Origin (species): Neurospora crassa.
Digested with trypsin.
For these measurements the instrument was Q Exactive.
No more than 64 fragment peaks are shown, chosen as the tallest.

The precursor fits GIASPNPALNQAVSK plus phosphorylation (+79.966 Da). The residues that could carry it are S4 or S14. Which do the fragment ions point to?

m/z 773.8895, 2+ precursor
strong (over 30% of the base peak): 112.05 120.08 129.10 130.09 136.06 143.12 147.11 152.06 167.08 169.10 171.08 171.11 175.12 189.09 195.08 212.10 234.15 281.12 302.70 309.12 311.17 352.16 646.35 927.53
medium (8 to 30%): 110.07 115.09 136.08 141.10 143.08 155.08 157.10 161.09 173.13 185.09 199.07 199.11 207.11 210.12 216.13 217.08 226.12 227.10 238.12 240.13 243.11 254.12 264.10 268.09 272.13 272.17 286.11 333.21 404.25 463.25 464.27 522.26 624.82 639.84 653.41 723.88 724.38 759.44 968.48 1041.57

Putting the modification on S4 matches y2 at 234.15, y6 at 646.35 and y9 at 927.53; putting it on S14 does not. The modified site is S4, giving GIAS[Phospho]PNPALNQAVSK.

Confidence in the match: very high, 99%
Fragment assignments: y9 at 927.53, y2 at 234.15, a2 at 143.12, y1-H2O at 129.10, y1 at 147.11, b2 at 171.11, y1-NH3 at 130.09, b4-H3PO4 at 311.17, y6 at 646.35, y9 2+ at 464.27, y3 at 333.21, y2-H2O at 216.13, y4 at 404.25, y10 at 1041.57, y13-H3PO4 2+ at 639.84, y7 at 759.44